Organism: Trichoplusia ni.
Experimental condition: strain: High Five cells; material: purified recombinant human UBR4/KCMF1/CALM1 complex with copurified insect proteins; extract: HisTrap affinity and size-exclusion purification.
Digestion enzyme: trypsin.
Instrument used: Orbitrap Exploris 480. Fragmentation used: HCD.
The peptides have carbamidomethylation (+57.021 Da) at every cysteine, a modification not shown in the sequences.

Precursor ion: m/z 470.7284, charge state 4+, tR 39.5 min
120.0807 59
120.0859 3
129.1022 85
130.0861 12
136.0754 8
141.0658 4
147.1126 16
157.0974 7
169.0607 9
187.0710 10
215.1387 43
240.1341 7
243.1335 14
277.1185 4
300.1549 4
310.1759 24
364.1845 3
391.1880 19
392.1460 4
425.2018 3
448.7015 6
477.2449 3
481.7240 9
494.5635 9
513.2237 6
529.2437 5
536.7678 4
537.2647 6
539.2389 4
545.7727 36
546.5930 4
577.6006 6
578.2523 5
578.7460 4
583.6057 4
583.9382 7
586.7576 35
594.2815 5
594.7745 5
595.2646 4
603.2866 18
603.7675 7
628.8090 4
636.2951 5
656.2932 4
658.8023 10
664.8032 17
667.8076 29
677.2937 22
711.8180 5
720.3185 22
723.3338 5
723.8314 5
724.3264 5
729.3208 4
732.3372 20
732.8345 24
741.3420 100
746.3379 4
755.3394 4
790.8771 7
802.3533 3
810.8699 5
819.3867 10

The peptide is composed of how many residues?
15 residues long.

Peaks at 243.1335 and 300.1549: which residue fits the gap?
Gap of 57.0214 observed, consistent with residue mass 57.0215 for glycine (G).

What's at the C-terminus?
K = lysine.

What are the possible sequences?
IEGVFEDHTRRDDYK
Match probability: 0.99
Also possible: none found

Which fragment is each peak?
147.11 y1+, 310.18 y2+, 425.20 y3+, 477.24 y7++, 545.77 y8++, 364.18 y8+++, 603.29 y9++, 667.81 y10++, 741.34 y11++, 494.56 y11+++, 790.88 y12++, 819.39 y13++, 546.59 y13+++, 243.13 b2+, 300.15 b3+, 129.10 y1-H2O+, 130.09 y1-NH3+, 536.77 y8-H2O++, 537.26 y8-NH3++, 594.28 y9-H2O++, 594.77 y9-NH3++, 658.80 y10-H2O++, 732.34 y11-H2O++, 732.83 y11-NH3++, 810.87 y13-NH3++, 215.14 a2+, 157.10 int(GV), 169.06 int(EG-H2O), 187.07 int(EG), 277.12 int(FE), 392.15 int(FED), 120.08 imm. F, 136.08 imm. Y

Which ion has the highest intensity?
The identity of the m/z 741.3420 peak is y11++: the last 11 residues (FEDHTRRDDYK), charge 2+.

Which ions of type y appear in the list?
y1, y2, y3, y7, y8, y9, y10, y11, y12 and y13.

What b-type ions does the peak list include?
b2 and b3.

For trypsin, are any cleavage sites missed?
2, after R10 and R11.